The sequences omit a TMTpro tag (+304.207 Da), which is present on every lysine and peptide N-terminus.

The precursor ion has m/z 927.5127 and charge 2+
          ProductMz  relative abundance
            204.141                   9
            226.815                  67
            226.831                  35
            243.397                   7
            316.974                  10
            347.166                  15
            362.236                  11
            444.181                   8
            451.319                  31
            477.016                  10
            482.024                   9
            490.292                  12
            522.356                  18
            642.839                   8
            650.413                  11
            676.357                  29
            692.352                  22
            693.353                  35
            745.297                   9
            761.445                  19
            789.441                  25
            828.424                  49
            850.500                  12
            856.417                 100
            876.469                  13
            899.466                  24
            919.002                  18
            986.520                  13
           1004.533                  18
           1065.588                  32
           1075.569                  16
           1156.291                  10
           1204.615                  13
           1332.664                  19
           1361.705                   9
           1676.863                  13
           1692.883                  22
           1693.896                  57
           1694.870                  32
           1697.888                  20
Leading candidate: GAENISQAEQAK - 0.99
Modifications: only the fixed ones
Mass error: -1.7 ppm
Matched intensity: 33%
Observed mass: 1853.011 Da
Residues the ladder does not order: A2-N4
Ion assignments: 362.236 b1 | 451.319 y1 | 522.356 y2 | 650.413 y3 | 676.357 b4 | 761.445 y4-H2O | 789.441 b5 | 850.500 y5 | 876.469 b6 | 919.002 parent-NH3(2+) | 986.520 b7-H2O | 1004.533 b7 | 1065.588 y7 | 1075.569 b8 | 1204.615 b9 | 1332.664 b10

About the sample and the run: Cleavage enzyme: trypsin. Instrument used: Orbitrap Fusion Lumos.